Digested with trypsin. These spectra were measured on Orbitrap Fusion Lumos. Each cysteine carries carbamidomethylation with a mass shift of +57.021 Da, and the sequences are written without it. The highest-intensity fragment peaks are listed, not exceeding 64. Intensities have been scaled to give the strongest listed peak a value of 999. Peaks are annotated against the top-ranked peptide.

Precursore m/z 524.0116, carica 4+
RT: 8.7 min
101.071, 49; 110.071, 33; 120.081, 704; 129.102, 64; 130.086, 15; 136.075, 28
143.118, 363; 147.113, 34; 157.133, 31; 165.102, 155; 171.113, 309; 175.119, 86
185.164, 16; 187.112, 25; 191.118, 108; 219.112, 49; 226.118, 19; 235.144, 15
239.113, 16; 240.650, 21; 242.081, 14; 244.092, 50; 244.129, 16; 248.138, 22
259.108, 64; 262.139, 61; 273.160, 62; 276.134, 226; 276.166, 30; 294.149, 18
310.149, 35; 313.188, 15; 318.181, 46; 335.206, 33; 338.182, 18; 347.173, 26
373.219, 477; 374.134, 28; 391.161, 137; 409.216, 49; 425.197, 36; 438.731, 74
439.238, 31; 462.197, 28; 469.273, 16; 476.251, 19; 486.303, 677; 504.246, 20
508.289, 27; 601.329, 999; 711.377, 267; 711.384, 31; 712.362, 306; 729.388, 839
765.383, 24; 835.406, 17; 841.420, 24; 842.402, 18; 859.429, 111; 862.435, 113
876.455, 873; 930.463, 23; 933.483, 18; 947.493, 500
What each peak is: {"y1+": 147.113, "y2+": 294.149, "b3+": 310.149, "b4+": 409.216, "b5+": 508.289, "b9++": 476.251, "y1-H2O+": 129.102, "y1-NH3+": 130.086, "y4-H2O+": 504.246, "b8-NH3+": 835.406, "b9-H2O+": 933.483, "imm Q": 101.071, "imm H": 110.071, "imm Y": 136.075}
Call: ATHVVQSEVDKYVDDIM(+15.99)K
Confidence: probable
Modifications: oxidation on M17 | Mass error: +1.3 ppm | Matched intensity: 5% | Backbone bonds with an ion: 6 of 17 | Neutral mass: 2092.017 Da